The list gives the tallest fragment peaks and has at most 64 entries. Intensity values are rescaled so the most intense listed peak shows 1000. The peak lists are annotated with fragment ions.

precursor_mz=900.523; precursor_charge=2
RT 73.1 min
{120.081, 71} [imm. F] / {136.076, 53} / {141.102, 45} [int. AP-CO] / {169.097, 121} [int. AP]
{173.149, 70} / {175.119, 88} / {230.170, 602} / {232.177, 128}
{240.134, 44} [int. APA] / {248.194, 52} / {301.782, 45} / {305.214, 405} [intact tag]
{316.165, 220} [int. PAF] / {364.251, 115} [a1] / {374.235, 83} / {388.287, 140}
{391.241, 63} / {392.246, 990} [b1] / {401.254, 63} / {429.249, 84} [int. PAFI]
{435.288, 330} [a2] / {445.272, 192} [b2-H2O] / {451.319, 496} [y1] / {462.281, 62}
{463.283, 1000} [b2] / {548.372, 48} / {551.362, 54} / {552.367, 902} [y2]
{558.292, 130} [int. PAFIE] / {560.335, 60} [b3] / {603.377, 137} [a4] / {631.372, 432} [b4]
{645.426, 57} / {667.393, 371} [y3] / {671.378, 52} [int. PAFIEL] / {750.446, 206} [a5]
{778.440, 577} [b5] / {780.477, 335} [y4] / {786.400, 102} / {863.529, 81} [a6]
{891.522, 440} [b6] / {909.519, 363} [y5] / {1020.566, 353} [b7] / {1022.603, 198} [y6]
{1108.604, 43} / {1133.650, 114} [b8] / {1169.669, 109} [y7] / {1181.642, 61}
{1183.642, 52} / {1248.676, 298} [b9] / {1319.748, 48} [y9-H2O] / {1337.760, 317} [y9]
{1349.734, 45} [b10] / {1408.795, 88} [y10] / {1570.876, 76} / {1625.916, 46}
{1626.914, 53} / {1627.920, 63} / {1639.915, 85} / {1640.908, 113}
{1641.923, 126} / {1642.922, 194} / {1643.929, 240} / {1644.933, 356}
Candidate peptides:
- (+304.21)-SAPAFIELDTK(+304.21)	high, 99%
Intensity explained: 75%; Backbone bonds with an ion: 10 of 10; Species: Arabidopsis thaliana; Neutral mass: 1799.031 Da; Stretches of unproven order: none

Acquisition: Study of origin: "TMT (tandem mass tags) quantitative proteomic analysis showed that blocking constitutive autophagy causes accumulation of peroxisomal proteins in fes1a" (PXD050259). The analysed material came from Arabidopsis thaliana. Proteins were digested with trypsin. Run on Q Exactive HF, fragmented with HCD.